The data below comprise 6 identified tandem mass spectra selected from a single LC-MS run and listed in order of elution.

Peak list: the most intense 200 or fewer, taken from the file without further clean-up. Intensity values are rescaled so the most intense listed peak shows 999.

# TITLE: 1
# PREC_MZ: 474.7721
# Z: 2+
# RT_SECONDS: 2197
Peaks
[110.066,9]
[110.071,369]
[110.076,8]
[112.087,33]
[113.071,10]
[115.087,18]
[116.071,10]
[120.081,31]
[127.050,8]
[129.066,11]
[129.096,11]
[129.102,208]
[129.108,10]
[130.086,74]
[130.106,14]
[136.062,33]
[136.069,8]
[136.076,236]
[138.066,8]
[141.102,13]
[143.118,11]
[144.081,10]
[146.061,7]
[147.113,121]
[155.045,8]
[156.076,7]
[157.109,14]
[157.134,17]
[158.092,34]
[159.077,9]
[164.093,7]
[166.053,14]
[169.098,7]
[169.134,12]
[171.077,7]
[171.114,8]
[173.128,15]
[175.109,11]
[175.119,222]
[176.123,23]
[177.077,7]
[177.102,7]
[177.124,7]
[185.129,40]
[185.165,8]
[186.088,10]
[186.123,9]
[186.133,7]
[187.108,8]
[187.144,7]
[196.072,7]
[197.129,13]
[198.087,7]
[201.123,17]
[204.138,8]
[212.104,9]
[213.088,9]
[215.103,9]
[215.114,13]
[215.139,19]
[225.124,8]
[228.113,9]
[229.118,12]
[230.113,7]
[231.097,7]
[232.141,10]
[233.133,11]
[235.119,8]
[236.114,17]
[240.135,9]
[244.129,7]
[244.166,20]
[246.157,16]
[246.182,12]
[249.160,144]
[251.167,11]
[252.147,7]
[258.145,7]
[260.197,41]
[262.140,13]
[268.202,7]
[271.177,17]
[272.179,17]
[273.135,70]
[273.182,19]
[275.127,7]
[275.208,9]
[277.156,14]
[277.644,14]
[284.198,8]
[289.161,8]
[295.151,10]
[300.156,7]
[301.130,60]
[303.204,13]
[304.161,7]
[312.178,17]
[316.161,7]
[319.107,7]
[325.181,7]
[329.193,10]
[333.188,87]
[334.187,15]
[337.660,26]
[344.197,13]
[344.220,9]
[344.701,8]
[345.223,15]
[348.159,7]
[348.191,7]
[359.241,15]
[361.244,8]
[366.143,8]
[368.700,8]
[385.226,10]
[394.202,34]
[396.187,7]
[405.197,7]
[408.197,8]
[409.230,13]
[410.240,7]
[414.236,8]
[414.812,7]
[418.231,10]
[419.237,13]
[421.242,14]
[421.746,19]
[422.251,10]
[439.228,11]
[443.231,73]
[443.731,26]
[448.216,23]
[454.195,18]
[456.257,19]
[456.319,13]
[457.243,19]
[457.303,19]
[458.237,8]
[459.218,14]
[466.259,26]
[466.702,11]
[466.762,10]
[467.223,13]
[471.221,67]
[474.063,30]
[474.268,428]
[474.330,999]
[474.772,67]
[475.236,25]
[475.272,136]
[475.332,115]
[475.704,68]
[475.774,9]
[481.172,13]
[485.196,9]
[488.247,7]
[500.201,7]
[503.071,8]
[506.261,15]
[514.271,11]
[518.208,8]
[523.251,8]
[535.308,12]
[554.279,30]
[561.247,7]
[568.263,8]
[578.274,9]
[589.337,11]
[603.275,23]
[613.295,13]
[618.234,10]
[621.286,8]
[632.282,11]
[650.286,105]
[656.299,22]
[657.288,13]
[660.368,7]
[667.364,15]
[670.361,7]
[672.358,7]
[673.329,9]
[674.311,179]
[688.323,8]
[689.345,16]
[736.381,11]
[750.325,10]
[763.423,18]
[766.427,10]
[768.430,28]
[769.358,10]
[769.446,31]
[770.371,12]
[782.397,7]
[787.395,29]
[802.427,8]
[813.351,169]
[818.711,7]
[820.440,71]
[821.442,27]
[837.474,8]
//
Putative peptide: KGLDSTSLK - 90%
Theoretical neutral mass: 947.5288 Da
Taxon: Dehalobacter restrictus
Order not shown by the fragments: L3-D4, S5-S7
Annotation:
  129.10 y(1)-H2O
  130.09 y(1)-NH3
  130.11 y(1)-H2O M+1
  147.11 y(1)
  169.10 b(2)-NH3
  186.12 b(2)
  260.20 y(2)
  414.24 b(4)
  466.26 p-NH3^2
  466.76 p-NH3^2 M+1
  474.77 p^2
  535.31 y(5)
  689.35 b(7)
  763.42 y(7)
  802.43 b(8)
  820.44 y(8)
  821.44 y(8) M+1

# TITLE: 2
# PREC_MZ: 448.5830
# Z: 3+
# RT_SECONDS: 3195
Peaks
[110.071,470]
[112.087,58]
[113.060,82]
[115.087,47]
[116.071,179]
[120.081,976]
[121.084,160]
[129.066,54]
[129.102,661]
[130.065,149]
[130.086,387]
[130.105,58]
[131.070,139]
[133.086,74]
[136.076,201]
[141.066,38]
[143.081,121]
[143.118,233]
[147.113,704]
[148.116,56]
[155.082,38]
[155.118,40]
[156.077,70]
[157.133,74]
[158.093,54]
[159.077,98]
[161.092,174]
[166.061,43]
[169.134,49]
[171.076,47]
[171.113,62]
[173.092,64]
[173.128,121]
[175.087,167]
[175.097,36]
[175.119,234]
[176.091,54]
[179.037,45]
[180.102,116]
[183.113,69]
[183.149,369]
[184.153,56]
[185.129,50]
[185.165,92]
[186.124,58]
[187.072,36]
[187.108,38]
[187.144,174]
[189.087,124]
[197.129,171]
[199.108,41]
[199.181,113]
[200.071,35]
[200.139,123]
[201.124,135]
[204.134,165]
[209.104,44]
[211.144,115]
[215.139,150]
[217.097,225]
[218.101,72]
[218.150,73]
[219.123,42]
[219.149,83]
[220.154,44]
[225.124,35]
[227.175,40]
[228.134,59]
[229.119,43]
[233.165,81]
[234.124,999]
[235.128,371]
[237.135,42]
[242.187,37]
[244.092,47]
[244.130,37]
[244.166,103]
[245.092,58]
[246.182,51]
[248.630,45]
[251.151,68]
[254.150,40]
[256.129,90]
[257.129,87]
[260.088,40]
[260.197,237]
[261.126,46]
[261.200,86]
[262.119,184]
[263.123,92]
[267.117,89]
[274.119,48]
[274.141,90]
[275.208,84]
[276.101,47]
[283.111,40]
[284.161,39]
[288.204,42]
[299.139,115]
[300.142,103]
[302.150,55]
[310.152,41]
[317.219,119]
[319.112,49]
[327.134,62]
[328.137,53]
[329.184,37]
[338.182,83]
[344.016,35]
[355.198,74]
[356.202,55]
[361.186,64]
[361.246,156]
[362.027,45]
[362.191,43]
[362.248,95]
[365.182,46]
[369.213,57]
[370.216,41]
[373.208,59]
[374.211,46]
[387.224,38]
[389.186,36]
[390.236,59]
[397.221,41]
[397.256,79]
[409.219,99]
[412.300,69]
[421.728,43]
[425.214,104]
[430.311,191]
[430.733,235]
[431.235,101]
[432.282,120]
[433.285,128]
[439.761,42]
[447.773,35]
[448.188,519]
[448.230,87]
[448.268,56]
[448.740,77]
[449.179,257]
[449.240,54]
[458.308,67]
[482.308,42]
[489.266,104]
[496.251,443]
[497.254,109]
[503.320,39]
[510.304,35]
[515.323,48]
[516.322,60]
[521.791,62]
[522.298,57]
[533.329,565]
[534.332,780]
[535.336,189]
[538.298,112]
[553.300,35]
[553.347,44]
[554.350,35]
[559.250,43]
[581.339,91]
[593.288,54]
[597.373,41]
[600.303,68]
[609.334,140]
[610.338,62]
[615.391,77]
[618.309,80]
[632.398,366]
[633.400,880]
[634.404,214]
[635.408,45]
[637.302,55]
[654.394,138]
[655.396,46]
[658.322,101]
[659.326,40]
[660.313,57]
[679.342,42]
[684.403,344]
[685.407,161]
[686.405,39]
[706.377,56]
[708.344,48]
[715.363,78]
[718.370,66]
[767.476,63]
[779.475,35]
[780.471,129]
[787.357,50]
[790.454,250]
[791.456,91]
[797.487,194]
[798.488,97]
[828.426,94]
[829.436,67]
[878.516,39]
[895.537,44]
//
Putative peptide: STLM[Oxidation]QLTAHVVK - 90%
Theoretical neutral mass: 1342.7279 Da
Taxon: Dehalobacter restrictus
Order not shown by the fragments: S1-T2
Annotation:
  110.07 Imm-H
  129.10 y(1)-H2O
  130.09 y(1)-NH3
  130.11 y(1)-H2O M+1
  147.11 y(1)
  148.12 y(1) M+1
  161.09 a(2)
  171.08 b(2)-H2O
  173.13 y(3)^2
  189.09 b(2)
  246.18 y(2)
  284.16 b(3)-H2O
  439.76 y(8)-NH3^2
  482.31 y(4)
  521.79 y(9)^2
  553.35 y(5)
  559.25 b(5)-H2O
  654.39 y(6)
  655.40 y(6) M+1
  767.48 y(7)
  878.52 y(8)-NH3
  895.54 y(8)
Looks chimeric with: NFVTATLK, 2+, precursor 447.26. Ions: y(2) 260.20, b(2) 262.12, b(3) 361.19, y(3) 361.25, y(4) 432.28, y(5) 533.33, y(6) 632.40

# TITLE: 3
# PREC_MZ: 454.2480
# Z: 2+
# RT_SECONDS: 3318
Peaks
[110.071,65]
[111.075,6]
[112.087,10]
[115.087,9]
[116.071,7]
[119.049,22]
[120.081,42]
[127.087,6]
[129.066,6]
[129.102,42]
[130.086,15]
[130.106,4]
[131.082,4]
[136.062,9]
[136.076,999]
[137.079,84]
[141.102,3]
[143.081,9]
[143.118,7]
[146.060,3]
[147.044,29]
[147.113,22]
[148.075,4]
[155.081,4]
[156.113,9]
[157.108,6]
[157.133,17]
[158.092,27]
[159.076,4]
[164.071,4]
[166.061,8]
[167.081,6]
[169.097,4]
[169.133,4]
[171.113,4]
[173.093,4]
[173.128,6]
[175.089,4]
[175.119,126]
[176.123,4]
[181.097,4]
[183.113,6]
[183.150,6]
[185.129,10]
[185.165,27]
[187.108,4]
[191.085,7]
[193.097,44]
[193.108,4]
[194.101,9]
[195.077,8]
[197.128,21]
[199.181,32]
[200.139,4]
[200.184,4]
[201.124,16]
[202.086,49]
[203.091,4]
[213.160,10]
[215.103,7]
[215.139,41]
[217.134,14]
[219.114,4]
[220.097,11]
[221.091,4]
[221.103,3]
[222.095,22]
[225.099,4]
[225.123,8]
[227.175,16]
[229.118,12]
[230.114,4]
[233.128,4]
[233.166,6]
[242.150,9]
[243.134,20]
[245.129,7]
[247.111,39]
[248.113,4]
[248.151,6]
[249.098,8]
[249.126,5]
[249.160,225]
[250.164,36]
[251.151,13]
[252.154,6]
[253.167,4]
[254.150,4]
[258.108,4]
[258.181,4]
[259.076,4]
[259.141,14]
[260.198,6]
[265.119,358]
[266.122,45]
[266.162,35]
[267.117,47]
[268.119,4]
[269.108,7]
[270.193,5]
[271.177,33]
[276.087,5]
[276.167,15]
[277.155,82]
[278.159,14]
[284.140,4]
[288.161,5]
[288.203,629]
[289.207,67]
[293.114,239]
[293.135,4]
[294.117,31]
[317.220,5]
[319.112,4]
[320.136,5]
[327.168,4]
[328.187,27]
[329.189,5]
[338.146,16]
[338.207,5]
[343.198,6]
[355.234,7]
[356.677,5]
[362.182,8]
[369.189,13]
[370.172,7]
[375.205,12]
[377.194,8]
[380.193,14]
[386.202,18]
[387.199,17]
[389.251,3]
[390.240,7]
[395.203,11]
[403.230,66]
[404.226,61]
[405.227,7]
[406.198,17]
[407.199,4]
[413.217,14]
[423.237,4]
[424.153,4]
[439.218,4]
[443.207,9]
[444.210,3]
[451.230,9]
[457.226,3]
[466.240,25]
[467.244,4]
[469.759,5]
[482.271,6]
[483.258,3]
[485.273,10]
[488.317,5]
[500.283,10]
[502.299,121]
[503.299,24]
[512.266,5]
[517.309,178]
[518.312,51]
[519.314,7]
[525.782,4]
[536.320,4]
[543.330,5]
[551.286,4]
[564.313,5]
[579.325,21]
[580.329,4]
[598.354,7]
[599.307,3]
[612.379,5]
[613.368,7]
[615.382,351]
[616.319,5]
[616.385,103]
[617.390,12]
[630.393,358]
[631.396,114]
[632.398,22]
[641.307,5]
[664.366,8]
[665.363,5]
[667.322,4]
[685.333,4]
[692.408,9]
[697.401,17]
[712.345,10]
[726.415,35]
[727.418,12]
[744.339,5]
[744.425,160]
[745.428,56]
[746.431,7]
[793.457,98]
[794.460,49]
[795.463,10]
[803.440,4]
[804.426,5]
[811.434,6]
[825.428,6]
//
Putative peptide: YEIVDIR - 99%
Theoretical neutral mass: 906.4811 Da
Taxon: Dehalobacter restrictus
Order not shown by the fragments: none
Annotation:
  112.09 Imm-R-NH3
  136.08 Imm-Y
  137.08 Imm-Y M+1
  157.11 y(1)-H2O
  158.09 y(1)-NH3
  175.12 y(1)
  176.12 y(1) M+1
  185.17 internal IV-CO
  187.11 internal VD-CO
  201.12 internal DI-CO
  213.16 internal IV
  215.10 internal VD
  215.14 internal EI-CO
  225.12 internal EI-H2O
  229.12 internal DI
  243.13 internal EI
  265.12 a(2)
  266.12 a(2) M+1
  270.19 y(2)-H2O
  271.18 y(2)-NH3
  288.20 y(2)
  289.21 y(2) M+1
  293.11 b(2)
  294.12 b(2) M+1
  328.19 internal IVD
  329.19 internal IVD M+1
  386.20 y(3)-NH3
  403.23 y(3)
  406.20 b(3)
  407.20 b(3) M+1
  485.27 y(4)-NH3
  502.30 y(4)
  503.30 y(4) M+1
  598.35 y(5)-NH3
  615.38 y(5)
  616.39 y(5) M+1
  617.39 y(5) M+2
  726.42 y(6)-H2O
  727.42 y(6)-H2O M+1
  744.43 y(6)
  745.43 y(6) M+1
  746.43 y(6) M+2

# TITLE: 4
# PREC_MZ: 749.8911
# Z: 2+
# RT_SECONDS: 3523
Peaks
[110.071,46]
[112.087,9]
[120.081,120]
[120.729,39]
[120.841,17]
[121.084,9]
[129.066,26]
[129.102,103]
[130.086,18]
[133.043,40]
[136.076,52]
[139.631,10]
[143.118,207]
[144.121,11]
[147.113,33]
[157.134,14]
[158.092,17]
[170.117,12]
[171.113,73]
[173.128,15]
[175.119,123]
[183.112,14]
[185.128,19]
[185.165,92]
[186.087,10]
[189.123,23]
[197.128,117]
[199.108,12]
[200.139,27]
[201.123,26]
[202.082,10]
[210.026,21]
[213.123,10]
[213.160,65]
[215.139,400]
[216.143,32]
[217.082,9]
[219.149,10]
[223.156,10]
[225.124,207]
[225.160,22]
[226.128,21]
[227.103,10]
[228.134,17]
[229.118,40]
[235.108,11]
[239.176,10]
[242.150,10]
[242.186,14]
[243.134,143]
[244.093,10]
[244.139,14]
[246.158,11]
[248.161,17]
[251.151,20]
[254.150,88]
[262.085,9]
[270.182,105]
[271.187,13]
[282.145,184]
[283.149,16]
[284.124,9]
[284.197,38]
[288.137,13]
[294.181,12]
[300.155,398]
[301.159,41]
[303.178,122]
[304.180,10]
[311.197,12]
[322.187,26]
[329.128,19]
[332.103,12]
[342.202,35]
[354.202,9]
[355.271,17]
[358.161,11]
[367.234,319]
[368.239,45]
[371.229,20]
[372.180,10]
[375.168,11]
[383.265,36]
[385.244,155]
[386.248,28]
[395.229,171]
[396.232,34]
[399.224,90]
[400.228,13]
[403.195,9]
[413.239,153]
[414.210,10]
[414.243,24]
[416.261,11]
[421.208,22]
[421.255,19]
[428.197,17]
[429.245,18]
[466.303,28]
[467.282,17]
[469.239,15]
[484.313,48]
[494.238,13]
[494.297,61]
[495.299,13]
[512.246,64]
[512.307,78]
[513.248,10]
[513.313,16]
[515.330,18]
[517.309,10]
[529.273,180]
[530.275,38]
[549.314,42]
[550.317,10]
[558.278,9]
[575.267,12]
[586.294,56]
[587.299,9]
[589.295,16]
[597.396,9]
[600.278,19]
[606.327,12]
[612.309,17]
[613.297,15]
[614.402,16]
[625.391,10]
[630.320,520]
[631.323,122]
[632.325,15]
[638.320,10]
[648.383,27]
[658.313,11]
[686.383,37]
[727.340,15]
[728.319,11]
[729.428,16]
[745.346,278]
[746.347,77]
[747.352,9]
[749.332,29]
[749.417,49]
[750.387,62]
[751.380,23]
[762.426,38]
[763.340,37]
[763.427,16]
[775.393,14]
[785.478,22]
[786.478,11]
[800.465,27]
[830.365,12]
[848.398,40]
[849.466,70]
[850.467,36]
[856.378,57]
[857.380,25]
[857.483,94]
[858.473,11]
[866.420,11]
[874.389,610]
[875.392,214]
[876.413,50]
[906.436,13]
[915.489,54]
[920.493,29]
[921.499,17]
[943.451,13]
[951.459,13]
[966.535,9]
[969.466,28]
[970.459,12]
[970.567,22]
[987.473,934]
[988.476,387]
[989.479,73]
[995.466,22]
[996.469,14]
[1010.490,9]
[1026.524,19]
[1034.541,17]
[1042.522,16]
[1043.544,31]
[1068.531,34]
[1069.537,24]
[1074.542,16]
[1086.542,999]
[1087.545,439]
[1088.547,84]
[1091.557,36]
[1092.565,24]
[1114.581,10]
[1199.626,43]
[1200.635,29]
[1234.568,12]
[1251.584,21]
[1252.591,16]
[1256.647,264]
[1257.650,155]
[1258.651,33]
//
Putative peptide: EIGIVIEDTPEGAR - 99%
Theoretical neutral mass: 1497.7675 Da
Taxon: Dehalobacter restrictus
Order not shown by the fragments: E1-I2, P10-E11
Annotation:
  112.09 Imm-R-NH3
  129.07 internal GA
  143.12 internal IG-CO
  144.12 internal IG-CO M+1
  158.09 y(1)-NH3
  171.11 internal IG
  175.12 y(1)
  185.17 internal IV-CO
  199.11 internal TP
  213.16 internal IV
  215.14 a(2)
  216.14 a(2) M+1
  217.08 internal DT
  225.12 b(2)-H2O
  226.13 b(2)-H2O M+1
  227.10 internal PE
  243.13 b(2)
  244.14 b(2) M+1
  246.16 y(2)
  270.18 internal GIV
  271.19 internal GIV M+1
  282.15 b(3)-H2O
  283.15 b(3)-H2O M+1
  284.12 internal PEG
  284.20 internal IGI
  300.16 b(3)
  301.16 b(3) M+1
  303.18 y(3)
  304.18 y(3) M+1
  342.20 internal VIE
  358.16 internal IED
  383.27 internal IGIV
  385.24 a(4)
  386.25 a(4) M+1
  395.23 b(4)-H2O
  396.23 b(4)-H2O M+1
  413.24 b(4)
  414.21 y(4)-H2O
  414.24 b(4) M+1
  484.31 a(5)
  494.24 y(9)^2
  494.30 b(5)-H2O
  495.30 b(5)-H2O M+1
  512.25 y(5)-NH3
  512.31 b(5)
  513.25 y(5)-NH3 M+1
  513.31 b(5) M+1
  529.27 y(5)
  530.28 y(5) M+1
  597.40 a(6)
  612.31 y(6)-H2O
  613.30 y(6)-NH3
  625.39 b(6)
  630.32 y(6)
  631.32 y(6) M+1
  632.33 y(6) M+2
  727.34 y(7)-H2O
  728.32 y(7)-NH3
  745.35 y(7)
  746.35 y(7) M+1
  747.35 y(7) M+2
  856.38 y(8)-H2O
  857.38 y(8)-H2O M+1
  874.39 y(8)
  875.39 y(8) M+1
  969.47 y(9)-H2O
  987.47 y(9)
  988.48 y(9) M+1
  989.48 y(9) M+2
  1068.53 y(10)-H2O
  1069.54 y(10)-H2O M+1
  1086.54 y(10)
  1087.55 y(10) M+1
  1088.55 y(10) M+2
  1199.63 y(11)
  1200.64 y(11) M+1
  1256.65 y(12)
  1257.65 y(12) M+1
  1258.65 y(12) M+2
Looks chimeric with: KYEPAC[Carbamidomethyl]VFC[Carbamidomethyl]GNASNVQVFR, 3+, precursor 749.35. Ions: y(2) 322.19, b(3) 421.21, y(3) 421.26, y(4) 549.31, b(5) 589.30, y(5) 648.38, b(6) 749.33, y(6) 762.43, b(7) 848.40, y(8) 920.49, b(8) 995.47, y(9) 1034.54, y(10) 1091.56, y(11) 1251.58

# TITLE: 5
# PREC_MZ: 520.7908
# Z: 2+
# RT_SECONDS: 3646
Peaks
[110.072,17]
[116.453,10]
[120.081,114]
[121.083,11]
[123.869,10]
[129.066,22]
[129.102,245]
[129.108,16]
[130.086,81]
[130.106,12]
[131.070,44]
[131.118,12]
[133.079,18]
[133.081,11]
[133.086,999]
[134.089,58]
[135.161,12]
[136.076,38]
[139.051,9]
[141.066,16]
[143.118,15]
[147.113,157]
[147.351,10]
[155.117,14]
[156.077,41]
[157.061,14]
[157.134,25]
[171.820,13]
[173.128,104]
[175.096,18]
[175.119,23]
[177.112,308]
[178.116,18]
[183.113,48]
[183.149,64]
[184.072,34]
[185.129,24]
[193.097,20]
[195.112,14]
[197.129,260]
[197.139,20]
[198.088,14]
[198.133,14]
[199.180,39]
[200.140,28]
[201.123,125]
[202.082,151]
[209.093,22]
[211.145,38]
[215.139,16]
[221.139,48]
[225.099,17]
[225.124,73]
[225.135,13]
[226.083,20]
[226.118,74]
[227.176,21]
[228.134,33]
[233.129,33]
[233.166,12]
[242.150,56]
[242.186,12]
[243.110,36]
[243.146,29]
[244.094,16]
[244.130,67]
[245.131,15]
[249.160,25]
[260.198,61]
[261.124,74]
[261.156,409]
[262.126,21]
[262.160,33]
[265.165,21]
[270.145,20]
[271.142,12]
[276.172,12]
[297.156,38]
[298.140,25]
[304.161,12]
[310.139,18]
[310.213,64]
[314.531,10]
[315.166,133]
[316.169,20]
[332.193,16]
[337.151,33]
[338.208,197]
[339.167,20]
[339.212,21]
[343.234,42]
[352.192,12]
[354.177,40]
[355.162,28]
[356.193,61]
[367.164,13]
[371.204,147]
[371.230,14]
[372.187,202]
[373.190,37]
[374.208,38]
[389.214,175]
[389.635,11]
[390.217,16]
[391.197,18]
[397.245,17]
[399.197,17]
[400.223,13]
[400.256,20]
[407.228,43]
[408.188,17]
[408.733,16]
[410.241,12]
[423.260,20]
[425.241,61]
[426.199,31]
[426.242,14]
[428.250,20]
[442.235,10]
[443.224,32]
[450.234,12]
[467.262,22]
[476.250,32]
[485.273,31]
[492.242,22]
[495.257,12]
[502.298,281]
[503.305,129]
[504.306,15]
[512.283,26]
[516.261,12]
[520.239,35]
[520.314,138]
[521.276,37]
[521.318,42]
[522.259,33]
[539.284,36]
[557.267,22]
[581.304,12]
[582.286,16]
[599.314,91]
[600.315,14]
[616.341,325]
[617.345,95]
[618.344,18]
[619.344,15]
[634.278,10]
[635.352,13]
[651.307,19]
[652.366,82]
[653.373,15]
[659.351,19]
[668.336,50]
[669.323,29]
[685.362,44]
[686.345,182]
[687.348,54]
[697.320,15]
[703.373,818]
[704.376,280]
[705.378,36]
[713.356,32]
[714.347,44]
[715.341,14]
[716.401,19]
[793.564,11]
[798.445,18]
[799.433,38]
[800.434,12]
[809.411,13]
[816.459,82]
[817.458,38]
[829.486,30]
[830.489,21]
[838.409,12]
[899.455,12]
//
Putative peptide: [Gln->pyro-Glu]-QLLSNLQNK - 99%
Theoretical neutral mass: 1039.5662 Da
Taxon: Dehalobacter restrictus
Order not shown by the fragments: Q1-L2
Annotation:
  129.10 y(1)-H2O
  130.09 y(1)-NH3
  130.11 y(1)-H2O M+1
  147.11 y(1)
  173.13 internal LS-CO
  183.11 internal LS-H2O
  184.07 internal SN-H2O
  197.13 a(2)
  198.13 a(2) M+1
  199.18 internal LL-CO
  200.14 internal NL-CO
  201.12 internal LS
  202.08 internal SN
  225.12 b(2)
  227.18 internal LL
  228.13 internal NL
  242.15 internal LQ
  243.11 internal QN
  243.15 y(2)-H2O
  244.13 y(2)-NH3
  245.13 y(2)-NH3 M+1
  261.16 y(2)
  262.16 y(2) M+1
  297.16 internal LSN-H2O
  310.21 a(3)
  315.17 internal LSN
  316.17 internal LSN M+1
  338.21 b(3)
  339.21 b(3) M+1
  352.19 y(6)^2
  356.19 internal NLQ
  371.20 y(3)-H2O
  372.19 y(3)-NH3
  373.19 y(3)-NH3 M+1
  389.21 y(3)
  390.22 y(3) M+1
  397.25 a(4)
  400.22 y(7)-NH3^2
  407.23 b(4)-H2O
  408.73 y(7)^2
  425.24 b(4)
  426.24 b(4) M+1
  428.25 internal LLSN
  443.22 internal SNLQ
  485.27 y(4)-NH3
  502.30 y(4)
  503.31 y(4) M+1
  504.31 y(4) M+2
  512.28 p-NH3^2
  539.28 b(5)
  599.31 y(5)-NH3
  600.32 y(5)-NH3 M+1
  616.34 y(5)
  617.35 y(5) M+1
  618.34 y(5) M+2
  619.34 y(5) M+3
  652.37 b(6)
  653.37 b(6) M+1
  685.36 y(6)-H2O
  686.35 y(6)-NH3
  687.35 y(6)-NH3 M+1
  703.37 y(6)
  704.38 y(6) M+1
  705.38 y(6) M+2
  798.45 y(7)-H2O
  799.43 y(7)-NH3
  800.43 y(7)-NH3 M+1
  816.46 y(7)
  817.46 y(7) M+1

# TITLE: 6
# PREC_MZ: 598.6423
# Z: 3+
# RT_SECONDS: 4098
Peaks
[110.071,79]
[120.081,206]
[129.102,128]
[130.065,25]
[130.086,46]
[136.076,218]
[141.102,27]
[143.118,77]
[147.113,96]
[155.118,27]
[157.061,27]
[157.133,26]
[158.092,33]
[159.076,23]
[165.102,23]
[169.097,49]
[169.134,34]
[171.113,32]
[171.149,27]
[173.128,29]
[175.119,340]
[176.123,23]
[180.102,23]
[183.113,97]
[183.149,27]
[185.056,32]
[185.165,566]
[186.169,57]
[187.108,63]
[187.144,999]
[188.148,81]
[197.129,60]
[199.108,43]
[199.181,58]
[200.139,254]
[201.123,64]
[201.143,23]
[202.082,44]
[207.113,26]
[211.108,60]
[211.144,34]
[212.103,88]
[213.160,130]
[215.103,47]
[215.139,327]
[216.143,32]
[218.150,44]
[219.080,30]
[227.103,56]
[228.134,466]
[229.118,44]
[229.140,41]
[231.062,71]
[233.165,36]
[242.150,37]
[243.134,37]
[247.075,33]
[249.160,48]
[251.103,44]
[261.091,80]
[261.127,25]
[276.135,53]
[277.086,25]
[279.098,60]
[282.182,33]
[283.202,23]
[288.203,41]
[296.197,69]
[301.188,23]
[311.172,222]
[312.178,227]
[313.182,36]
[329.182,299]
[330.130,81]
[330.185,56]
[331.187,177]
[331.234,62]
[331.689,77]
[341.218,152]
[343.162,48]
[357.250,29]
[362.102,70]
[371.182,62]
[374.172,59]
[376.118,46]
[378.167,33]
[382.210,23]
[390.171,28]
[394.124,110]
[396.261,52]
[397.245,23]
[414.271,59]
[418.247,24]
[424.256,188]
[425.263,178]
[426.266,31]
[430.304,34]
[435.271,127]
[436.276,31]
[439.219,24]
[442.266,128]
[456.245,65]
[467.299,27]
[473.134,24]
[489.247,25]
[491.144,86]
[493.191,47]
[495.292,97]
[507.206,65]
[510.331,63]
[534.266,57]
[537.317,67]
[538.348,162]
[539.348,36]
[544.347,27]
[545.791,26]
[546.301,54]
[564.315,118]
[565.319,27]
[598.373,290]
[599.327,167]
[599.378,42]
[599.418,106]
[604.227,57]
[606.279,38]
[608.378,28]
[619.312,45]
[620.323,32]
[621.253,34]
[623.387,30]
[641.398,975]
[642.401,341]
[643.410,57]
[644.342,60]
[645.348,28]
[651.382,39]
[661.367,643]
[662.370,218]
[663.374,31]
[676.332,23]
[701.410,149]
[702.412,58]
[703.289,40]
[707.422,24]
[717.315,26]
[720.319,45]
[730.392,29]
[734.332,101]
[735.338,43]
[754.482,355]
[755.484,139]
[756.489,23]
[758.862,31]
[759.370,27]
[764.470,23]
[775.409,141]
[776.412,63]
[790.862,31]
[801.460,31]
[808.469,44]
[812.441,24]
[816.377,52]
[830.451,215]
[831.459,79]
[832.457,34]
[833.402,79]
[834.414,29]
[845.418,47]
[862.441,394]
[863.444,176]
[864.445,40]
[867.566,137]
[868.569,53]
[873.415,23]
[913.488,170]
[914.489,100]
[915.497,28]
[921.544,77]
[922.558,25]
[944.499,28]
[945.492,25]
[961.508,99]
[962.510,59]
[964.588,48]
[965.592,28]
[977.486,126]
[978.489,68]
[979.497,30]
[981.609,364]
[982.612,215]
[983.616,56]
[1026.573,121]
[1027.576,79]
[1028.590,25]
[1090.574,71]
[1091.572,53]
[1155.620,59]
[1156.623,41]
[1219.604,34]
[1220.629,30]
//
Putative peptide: LNIDYDVVSNPEFLR - 99%
Theoretical neutral mass: 1792.8996 Da
Taxon: Dehalobacter restrictus
Order not shown by the fragments: L1-N2
Annotation:
  120.08 Imm-F
  136.08 Imm-Y
  158.09 y(1)-NH3
  175.12 y(1)
  176.12 y(1) M+1
  200.14 a(2)
  201.14 a(2) M+1
  211.11 b(2)-NH3
  228.13 b(2)
  229.14 b(2) M+1
  288.20 y(2)
  331.19 y(5)^2
  331.69 y(5)^2 M+1
  341.22 b(3)
  343.16 internal NID
  374.17 internal PEF
  378.17 internal YDV
  394.12 internal DYD
  418.25 y(3)-NH3
  435.27 y(3)
  436.28 y(3) M+1
  439.22 b(4)-NH3
  456.25 b(4)
  493.19 internal DYDV
  507.21 internal IDYD
  546.30 y(4)-H2O
  564.32 y(4)
  565.32 y(4) M+1
  619.31 b(5)
  644.34 y(5)-NH3
  645.35 y(5)-NH3 M+1
  661.37 y(5)
  662.37 y(5) M+1
  663.37 y(5) M+2
  717.32 b(6)-NH3
  734.33 b(6)
  735.34 b(6) M+1
  775.41 y(6)
  776.41 y(6) M+1
  816.38 b(7)-NH3
  833.40 b(7)
  845.42 y(7)-NH3
  862.44 y(7)
  863.44 y(7) M+1
  864.45 y(7) M+2
  961.51 y(8)
  962.51 y(8) M+1
Looks chimeric with: TLNLLPNVLAK, 2+, precursor 598.38. Ions: y(1) 147.11, b(2) 215.14, y(2) 218.15, b(3) 329.18, y(3) 331.23, y(4) 430.30, b(4) 442.27, y(5) 544.35, y(6) 641.40, y(7) 754.48, y(8) 867.57, y(9) 981.61

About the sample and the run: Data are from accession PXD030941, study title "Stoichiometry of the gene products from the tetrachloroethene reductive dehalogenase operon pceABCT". Sample source (organism): Dehalobacter restrictus. Cell-free extracts and soluble and membrane fractions from cultures grown on H2 with tetrachloroethene were analysed by discovery shotgun proteomics. These runs guided peptide selection for a targeted, heavy-peptide quantification. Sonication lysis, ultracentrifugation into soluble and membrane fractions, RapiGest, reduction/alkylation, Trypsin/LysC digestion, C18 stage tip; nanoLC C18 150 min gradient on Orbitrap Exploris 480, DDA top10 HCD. Enzymatic digestion was performed using trypsin. Acquisition: HCD on Orbitrap Exploris 480.